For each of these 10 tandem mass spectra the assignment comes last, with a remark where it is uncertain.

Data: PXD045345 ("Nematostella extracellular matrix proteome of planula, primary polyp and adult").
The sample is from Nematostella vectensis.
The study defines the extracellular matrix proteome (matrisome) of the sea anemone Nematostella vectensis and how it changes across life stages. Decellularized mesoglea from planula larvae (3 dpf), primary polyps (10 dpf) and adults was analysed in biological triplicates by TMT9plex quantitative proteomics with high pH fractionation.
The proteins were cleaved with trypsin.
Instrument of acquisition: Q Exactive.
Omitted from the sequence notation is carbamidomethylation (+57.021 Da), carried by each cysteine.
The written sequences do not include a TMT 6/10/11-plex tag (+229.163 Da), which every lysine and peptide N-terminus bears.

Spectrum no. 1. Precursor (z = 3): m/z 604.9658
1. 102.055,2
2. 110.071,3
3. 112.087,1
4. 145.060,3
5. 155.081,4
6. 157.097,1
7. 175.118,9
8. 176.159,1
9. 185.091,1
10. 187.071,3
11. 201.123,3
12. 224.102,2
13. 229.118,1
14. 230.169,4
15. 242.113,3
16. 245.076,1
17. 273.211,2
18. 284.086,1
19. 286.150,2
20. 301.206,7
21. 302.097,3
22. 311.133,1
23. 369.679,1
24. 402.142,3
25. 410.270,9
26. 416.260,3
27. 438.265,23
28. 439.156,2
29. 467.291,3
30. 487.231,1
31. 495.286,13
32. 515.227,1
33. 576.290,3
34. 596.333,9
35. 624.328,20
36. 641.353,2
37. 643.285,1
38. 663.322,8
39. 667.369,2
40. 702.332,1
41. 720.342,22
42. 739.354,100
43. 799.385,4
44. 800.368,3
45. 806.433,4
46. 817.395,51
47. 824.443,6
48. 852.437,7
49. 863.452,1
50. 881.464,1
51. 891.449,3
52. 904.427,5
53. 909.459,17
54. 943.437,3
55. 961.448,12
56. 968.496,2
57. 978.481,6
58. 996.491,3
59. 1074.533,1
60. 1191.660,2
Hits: {"AHGQ(+0.98)DLGSPGSCIQR": "99%"}
Fragment ions: H immonium at 110.071; R-NH3 immonium at 112.087; int. GS at 145.060; int. PG at 155.081; int. SP-CO at 157.097; y1 at 175.118; int. SP at 185.091; int. GQ(+0.98) at 187.071; int. DL-CO at 201.123; int. GSP-H2O at 224.102; int. DL at 229.118; tag ion at 230.169; int. GSP at 242.113; int. Q(+0.98)D at 245.076; a1 at 273.211; y2-NH3 at 286.150; b1 at 301.206; int. GQ(+0.98)D at 302.097; int. PGSC at 402.142; a2 at 410.270; y3 at 416.260; b2 at 438.265; int. HGQ(+0.98)D at 439.156; a3 at 467.291; b3 at 495.286; int. PGSCI at 515.227; y4 at 576.290; a4 at 596.333; b4 at 624.328; int. PGSCIQ at 643.285; y5 at 663.322; y6-H2O at 702.332; y6 at 720.342; b5 at 739.354; y7-H2O at 799.385; y7-NH3 at 800.368; y7 at 817.395; a6 at 824.443; b6 at 852.437; a7 at 881.464; b7-H2O at 891.449; y8 at 904.427; b7 at 909.459; y9-H2O at 943.437; y9 at 961.448; a8 at 968.496; b8-H2O at 978.481; b8 at 996.491; y10 at 1074.533

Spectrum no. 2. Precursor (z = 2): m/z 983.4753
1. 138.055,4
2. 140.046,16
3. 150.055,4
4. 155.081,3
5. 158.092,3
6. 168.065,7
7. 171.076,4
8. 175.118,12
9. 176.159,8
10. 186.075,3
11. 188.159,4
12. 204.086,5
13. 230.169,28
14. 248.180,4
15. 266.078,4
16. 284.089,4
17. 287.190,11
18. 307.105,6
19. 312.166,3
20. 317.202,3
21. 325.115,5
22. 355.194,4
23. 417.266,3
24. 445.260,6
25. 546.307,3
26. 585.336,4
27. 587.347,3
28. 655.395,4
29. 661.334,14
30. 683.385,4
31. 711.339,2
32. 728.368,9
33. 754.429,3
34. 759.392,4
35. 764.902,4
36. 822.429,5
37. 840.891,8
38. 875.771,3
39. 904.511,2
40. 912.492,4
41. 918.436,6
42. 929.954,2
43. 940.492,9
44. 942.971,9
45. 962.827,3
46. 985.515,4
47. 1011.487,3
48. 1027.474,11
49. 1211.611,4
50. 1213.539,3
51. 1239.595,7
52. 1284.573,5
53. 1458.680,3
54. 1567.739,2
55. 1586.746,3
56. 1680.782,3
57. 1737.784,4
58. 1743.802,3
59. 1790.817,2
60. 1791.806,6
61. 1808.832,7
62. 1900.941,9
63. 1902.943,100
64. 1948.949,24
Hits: {"SGATDGAEPESM(+15.99)PLTTR at M+1": "70%", "SGATDGAEP(+15.99)ESMPLTTR at M+1": "5%"}
Fragment ions for the first candidate: y1-NH3 at 158.092; y1 at 175.118; tag ion at 230.169; b1 at 317.202; a3 at 417.266; b3 at 445.260; b4 at 546.307; y5 at 587.347; b5 at 661.334; b8 at 918.436; b11-H2O at 1213.539; b16 at 1790.817; b16 isotope at 1791.806

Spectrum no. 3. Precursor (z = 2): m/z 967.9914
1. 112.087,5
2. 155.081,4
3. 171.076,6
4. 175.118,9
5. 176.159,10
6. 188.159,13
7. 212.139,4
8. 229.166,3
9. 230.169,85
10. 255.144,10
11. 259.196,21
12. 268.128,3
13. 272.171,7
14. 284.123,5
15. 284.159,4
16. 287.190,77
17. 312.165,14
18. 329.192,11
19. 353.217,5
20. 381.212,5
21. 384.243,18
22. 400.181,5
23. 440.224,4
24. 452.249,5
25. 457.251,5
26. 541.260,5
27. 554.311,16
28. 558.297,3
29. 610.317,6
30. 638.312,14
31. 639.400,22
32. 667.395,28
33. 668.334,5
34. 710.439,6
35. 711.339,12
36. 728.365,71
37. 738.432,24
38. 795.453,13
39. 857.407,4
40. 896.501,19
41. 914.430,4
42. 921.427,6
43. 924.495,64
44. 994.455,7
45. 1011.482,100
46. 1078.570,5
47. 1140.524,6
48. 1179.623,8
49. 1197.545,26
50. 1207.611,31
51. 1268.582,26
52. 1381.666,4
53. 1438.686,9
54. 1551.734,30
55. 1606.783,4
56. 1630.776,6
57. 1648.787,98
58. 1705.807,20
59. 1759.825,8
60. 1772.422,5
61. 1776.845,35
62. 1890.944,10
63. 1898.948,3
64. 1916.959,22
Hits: {"GPP(+15.99)GLAGEPGEP(+15.99)GTQGPR": "75%"}
Fragment ions: R-NH3 immonium at 112.087; int. PG at 155.081; int. P(+15.99)G at 171.076; y1 at 175.118; tag ion at 230.169; y2-NH3 at 255.144; a1 at 259.196; int. PP(+15.99)G at 268.128; y2 at 272.171; int. GEP at 284.123; int. P(+15.99)GL at 284.159; b1 at 287.190; y3-NH3 at 312.165; y3 at 329.192; int. PP(+15.99)GL at 381.212; b2 at 384.243; int. P(+15.99)GTQ at 400.181; y4-NH3 at 440.224; int. PP(+15.99)GLA at 452.249; y4 at 457.251; int. P(+15.99)GLAGE at 541.260; b4 at 554.311; y5 at 558.297; a5 at 639.400; b5 at 667.395; a6 at 710.439; y7-NH3 at 711.339; y7 at 728.365; b6 at 738.432; b7 at 795.453; y8 at 857.407; a8 at 896.501; y9 at 914.430; b8 at 924.495; y10-NH3 at 994.455; y10 at 1011.482; b10 at 1078.570; y11 at 1140.524; a11 at 1179.623; y12 at 1197.545; b11 at 1207.611; y13 at 1268.582; y14 at 1381.666; y15 at 1438.686; y16 at 1551.734; b15 at 1606.783; y17-H2O at 1630.776; y17 at 1648.787

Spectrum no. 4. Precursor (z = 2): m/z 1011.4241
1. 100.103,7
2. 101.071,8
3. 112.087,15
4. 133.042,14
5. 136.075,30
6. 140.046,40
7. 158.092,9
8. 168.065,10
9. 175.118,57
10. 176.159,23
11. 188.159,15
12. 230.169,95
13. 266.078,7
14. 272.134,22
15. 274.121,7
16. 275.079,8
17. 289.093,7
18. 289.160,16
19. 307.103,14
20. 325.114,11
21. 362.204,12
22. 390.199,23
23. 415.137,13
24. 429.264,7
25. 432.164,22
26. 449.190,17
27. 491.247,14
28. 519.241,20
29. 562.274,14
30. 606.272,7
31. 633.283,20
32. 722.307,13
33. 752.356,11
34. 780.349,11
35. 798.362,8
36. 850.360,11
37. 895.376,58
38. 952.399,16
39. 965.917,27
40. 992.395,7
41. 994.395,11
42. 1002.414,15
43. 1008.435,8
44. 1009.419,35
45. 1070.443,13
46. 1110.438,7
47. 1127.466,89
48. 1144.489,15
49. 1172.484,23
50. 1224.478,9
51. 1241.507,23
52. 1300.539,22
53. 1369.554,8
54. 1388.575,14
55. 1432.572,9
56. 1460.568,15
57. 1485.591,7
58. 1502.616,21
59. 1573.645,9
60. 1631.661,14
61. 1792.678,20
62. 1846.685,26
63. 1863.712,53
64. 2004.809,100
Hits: {"CENFN(+0.98)GGYQCICNR": "98%"}
Fragment ions: Q immonium at 101.071; R-NH3 immonium at 112.087; C(cam) immonium at 133.042; Y immonium at 136.075; y1-NH3 at 158.092; y1 at 175.118; tag ion at 230.169; y2-NH3 at 272.134; int. CI at 274.121; int. CN at 275.079; int. QC at 289.093; y2 at 289.160; a1 at 362.204; b1 at 390.199; y3-NH3 at 432.164; y3 at 449.190; a2 at 491.247; b2 at 519.241; y4 at 562.274; b3 at 633.283; y5 at 722.307; a4 at 752.356; b4 at 780.349; y6 at 850.360; b5 at 895.376; b6 at 952.399; b7-NH3 at 992.395; parent-H2O 2+ at 1002.414; b7 at 1009.419; y8 at 1070.443; y9-NH3 at 1110.438; y9 at 1127.466; a8 at 1144.489; b8 at 1172.484; b9 at 1300.539; a10 at 1432.572; b10 at 1460.568; b11 at 1573.645

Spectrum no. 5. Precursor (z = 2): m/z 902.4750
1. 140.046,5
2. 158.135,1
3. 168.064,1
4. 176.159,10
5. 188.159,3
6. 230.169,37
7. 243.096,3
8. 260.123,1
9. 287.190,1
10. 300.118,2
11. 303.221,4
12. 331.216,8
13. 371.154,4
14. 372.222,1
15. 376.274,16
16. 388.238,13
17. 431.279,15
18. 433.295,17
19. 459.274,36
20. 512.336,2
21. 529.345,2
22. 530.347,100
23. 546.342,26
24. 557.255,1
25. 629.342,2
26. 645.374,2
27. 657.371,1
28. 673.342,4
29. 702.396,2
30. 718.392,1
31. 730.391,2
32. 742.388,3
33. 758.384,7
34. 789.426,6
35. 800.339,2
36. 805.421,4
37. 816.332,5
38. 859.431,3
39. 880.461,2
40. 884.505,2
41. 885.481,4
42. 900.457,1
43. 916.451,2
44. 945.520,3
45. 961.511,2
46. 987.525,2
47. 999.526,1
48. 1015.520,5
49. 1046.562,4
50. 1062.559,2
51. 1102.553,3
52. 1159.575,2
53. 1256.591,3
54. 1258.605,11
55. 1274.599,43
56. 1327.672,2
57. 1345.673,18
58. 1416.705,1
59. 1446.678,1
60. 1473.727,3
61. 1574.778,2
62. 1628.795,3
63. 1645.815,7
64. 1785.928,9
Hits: {"TGAP(+15.99)GETGVSGDPGK": "75%"}
Fragment ions: tag ion at 230.169; int. P(+15.99)GE at 300.118; a1 at 303.221; b1 at 331.216; int. AP(+15.99)GE at 371.154; y1 at 376.274; b2 at 388.238; a3 at 431.279; y2 at 433.295; b3 at 459.274; y3-H2O at 512.336; y3 at 530.347; int. P(+15.99)GETGV at 557.255; b5 at 629.342; y4 at 645.374; y12 2+ at 673.342; y5 at 702.396; a6 at 730.391; b6 at 758.384; y6 at 789.426; b7 at 859.431; b8 at 916.451; y8 at 945.520; a9 at 987.525; b9 at 1015.520; y9 at 1046.562; b10 at 1102.553; b11 at 1159.575; b12-H2O at 1256.591; b12 at 1274.599; y12-H2O at 1327.672; y12 at 1345.673; y13 at 1416.705; y14 at 1473.727

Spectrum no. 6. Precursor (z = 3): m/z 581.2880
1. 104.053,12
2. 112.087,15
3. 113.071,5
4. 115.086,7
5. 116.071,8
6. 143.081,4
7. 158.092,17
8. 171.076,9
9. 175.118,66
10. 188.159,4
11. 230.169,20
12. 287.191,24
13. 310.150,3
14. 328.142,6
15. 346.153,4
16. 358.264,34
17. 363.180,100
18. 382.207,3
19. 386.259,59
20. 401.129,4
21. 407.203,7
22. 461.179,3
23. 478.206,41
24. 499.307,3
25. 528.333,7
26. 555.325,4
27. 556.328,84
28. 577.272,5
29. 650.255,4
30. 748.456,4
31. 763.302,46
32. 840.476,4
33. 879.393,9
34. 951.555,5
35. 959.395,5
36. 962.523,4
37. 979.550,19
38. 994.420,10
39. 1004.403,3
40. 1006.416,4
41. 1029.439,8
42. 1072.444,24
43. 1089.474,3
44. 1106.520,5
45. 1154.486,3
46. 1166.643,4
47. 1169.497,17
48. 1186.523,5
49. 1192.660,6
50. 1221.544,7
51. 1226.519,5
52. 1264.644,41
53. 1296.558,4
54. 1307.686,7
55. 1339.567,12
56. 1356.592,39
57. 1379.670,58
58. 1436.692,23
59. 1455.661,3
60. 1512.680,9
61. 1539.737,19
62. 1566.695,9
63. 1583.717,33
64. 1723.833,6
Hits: {"GVP(+15.99)GPP(+15.99)GRP(+15.99)GDDGMR": "75%"}
Fragment ions: M immonium at 104.053; R-NH3 immonium at 112.087; int. P(+15.99)G-CO at 143.081; y1-NH3 at 158.092; int. P(+15.99)G at 171.076; y1 at 175.118; tag ion at 230.169; b1 at 287.191; y3-NH3 at 346.153; a2 at 358.264; y3 at 363.180; b2 at 386.259; int. P(+15.99)GDD at 401.129; y4-NH3 at 461.179; y4 at 478.206; b3 at 499.307; a4 at 528.333; b4 at 556.328; y6 at 650.255; y7 at 763.302; a8 at 951.555; y9-NH3 at 959.395; b8-NH3 at 962.523; b8 at 979.550; y10-NH3 at 1072.444; y10 at 1089.474; y11-NH3 at 1169.497; y11 at 1186.523; y12-NH3 at 1226.519; b11 at 1264.644; y13-NH3 at 1339.567; y13 at 1356.592; b12 at 1379.670; b13 at 1436.692; y14 at 1455.661

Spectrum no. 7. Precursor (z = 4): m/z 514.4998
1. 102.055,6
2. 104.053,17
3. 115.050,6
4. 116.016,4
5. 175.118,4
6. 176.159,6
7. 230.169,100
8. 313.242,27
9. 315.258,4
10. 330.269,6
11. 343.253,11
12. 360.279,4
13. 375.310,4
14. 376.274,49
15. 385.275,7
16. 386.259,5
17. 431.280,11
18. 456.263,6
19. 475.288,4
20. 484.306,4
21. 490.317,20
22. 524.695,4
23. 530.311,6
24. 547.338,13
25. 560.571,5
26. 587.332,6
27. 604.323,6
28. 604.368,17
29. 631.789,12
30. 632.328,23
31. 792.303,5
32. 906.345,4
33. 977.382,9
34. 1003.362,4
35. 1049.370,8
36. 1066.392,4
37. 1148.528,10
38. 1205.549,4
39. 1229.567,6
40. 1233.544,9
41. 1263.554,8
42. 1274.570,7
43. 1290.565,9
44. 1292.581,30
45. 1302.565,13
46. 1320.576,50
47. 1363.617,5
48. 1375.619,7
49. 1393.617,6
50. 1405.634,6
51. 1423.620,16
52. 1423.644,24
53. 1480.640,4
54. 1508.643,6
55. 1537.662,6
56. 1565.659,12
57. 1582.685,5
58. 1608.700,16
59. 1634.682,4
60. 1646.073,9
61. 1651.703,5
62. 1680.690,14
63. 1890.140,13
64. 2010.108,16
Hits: unassigned

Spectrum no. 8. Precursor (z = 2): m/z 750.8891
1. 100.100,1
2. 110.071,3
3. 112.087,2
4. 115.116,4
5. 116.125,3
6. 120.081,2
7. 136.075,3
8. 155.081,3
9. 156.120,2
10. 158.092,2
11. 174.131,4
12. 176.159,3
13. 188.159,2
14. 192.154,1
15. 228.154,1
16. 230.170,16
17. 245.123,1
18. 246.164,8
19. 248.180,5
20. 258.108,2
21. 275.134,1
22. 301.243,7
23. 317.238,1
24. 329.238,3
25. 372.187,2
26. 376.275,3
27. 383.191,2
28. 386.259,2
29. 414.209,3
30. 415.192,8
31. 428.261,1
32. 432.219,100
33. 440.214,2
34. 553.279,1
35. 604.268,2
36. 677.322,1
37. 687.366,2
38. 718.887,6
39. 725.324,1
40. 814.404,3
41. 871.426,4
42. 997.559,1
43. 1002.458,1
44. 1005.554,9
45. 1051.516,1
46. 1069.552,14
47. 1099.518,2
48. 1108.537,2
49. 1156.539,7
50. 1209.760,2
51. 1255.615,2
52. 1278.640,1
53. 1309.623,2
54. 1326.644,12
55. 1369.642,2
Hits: {"VGP(+15.99)MGPIGDP(+15.99)GSR": "50%", "VGPM(+15.99)GPIGDP(+15.99)GSR": "25%"}
Fragment ions for the first candidate: R-NH3 immonium at 112.087; int. GP at 155.081; y1-NH3 at 158.092; tag ion at 230.170; y2-NH3 at 245.123; int. P(+15.99)GS at 258.108; a1 at 301.243; b1 at 329.238; int. PIGD at 383.191; b2 at 386.259; y4-H2O at 414.209; y4-NH3 at 415.192; y4 at 432.219; y6 at 604.268; b5 at 687.366; y8 at 814.404; y9 at 871.426; y10 at 1002.458; b9 at 1069.552; b12 at 1326.644

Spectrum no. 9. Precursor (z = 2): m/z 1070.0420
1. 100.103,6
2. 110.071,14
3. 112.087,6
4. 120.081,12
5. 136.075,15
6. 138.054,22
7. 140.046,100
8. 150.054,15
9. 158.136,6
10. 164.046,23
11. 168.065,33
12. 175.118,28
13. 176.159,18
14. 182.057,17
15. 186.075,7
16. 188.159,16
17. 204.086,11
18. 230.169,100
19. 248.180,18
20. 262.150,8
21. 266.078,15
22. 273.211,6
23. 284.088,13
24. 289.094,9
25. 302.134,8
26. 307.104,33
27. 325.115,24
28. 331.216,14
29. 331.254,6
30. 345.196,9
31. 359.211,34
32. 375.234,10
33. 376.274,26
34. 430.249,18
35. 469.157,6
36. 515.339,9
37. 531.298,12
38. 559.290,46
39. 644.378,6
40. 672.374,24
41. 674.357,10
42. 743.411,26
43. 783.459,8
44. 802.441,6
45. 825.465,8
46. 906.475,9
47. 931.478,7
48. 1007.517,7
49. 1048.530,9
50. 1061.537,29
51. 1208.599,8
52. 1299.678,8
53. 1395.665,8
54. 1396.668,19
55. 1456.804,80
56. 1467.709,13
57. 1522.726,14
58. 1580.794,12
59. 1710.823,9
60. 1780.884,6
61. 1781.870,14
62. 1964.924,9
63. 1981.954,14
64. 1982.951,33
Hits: {"EAELAYTAEENALEISR at M+1": "99%"}
Fragment ions: R-NH3 immonium at 112.087; Y immonium at 136.075; y1 at 175.118; tag ion at 230.169; y2 at 262.150; int. TAE at 302.134; a1 at 331.216; b1 at 359.211; y3 at 375.234; b2 at 430.249; a3 at 531.298; b3 at 559.290; a4 at 644.378; b4 at 672.374; b5 at 743.411; y7 at 802.441; b6 at 906.475; y8 at 931.478; b7 at 1007.517; y12 at 1395.665; y12 isotope at 1396.668

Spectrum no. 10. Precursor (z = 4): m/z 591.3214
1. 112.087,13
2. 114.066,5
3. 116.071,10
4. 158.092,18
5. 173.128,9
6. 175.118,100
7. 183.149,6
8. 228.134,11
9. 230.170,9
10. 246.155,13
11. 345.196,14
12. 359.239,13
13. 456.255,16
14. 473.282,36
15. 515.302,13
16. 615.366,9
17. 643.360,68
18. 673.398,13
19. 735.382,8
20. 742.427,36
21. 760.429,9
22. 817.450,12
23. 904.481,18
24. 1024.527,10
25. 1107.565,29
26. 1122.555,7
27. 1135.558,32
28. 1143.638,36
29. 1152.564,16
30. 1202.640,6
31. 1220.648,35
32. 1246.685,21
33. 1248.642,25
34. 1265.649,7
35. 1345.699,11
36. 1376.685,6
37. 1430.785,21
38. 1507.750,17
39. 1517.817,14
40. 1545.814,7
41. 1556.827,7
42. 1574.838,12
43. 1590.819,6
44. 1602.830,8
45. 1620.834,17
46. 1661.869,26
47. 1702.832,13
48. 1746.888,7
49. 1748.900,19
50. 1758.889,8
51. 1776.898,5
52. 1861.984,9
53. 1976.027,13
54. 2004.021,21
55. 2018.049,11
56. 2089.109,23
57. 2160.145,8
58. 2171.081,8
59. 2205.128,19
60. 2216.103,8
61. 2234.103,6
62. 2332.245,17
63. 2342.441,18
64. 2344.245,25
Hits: unassigned